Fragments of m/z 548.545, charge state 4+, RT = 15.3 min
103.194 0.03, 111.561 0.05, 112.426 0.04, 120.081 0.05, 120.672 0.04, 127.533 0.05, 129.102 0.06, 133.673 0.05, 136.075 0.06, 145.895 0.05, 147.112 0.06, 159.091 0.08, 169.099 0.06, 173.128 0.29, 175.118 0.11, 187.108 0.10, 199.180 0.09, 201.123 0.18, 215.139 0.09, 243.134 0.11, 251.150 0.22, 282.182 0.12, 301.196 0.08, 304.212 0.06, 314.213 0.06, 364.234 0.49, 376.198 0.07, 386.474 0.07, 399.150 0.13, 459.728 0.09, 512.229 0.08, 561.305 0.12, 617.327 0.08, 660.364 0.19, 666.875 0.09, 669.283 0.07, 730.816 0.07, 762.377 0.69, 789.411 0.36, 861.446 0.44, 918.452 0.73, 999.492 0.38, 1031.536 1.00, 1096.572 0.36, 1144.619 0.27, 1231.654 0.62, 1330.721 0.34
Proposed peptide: LHLPADDVVSIIEEVEEKR
Probability: 0.99
Modifications: none | Molecular formula: C96H159N25O33 | Calculated monoisotopic mass: 2190.1532 Da | Backbone bonds with an ion: 11 of 18
Fragment annotation:
103.194 0.03 "unknown", 111.561 0.05 "unknown", 112.426 0.04 "unknown", 120.081 0.05 "unknown", 120.672 0.04 "unknown", 127.533 0.05 "unknown", 129.102 0.06 "unknown", 133.673 0.05 "unknown", 136.075 0.06 "unknown", 145.895 0.05 "unknown", 147.112 0.06 "unknown", 159.091 0.08 "unknown", 169.099 0.06 "unknown", 173.128 0.29 "SI-CO internal", 175.118 0.11 "y1", 187.108 0.10 "VS internal", 199.180 0.09 "unknown", 201.123 0.18 "SI internal", 215.139 0.09 "IE-CO internal", 243.134 0.11 "IE internal", 251.150 0.22 "b2", 282.182 0.12 "LPA internal", 301.196 0.08 "unknown", 304.212 0.06 "unknown", 314.213 0.06 "unknown", 364.234 0.49 "b3", 376.198 0.07 "unknown", 386.474 0.07 "unknown", 399.150 0.13 "PADD internal", 459.728 0.09 "y7 2+", 512.229 0.08 "unknown", 561.305 0.12 "unknown", 617.327 0.08 "unknown", 660.364 0.19 "y5", 666.875 0.09 "unknown", 669.283 0.07 "unknown", 730.816 0.07 "unknown", 762.377 0.69 "b7", 789.411 0.36 "y6", 861.446 0.44 "b8", 918.452 0.73 "y7", 999.492 0.38 "unknown", 1031.536 1.00 "y8", 1096.572 0.36 "unknown", 1144.619 0.27 "y9", 1231.654 0.62 "y10", 1330.721 0.34 "y11"

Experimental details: Deep-scale proteomes of cell line models used in SARS-CoV-2 research (Calu-3, Caco-2, ACE2-transfected A549, Vero E6) and proteome changes upon viral infection of Vero E6 cells, reanalysed here. Proteolysis was carried out with trypsin. Spectra from Orbitrap Fusion Lumos.